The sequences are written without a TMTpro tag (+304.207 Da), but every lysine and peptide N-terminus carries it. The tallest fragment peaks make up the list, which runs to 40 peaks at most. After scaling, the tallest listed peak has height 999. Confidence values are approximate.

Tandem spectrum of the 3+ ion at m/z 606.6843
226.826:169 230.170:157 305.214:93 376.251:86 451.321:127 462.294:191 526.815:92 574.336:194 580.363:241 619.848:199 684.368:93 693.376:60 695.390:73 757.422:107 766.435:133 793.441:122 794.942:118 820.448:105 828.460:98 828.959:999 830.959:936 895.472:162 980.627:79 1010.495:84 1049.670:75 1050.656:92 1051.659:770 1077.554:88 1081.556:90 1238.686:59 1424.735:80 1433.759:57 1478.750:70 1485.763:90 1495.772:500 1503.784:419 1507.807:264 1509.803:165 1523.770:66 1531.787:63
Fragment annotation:
451.32: y1
580.36: y2
695.39: y3
895.47: y5
1010.50: y6
376.25: b1
462.29: b3++
526.82: b4++
1238.69: b6
619.85: b6++
684.37: b7++
305.21: whole tag
Sequence: AKDEADEK [99%]
PTMs: only the fixed ones
Chemical formula: C60[13C]21H135N13[15N]6O26
Calculated mass: 1817.0352 Da

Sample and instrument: Digestion enzyme: trypsin. The data come from Orbitrap Fusion Lumos.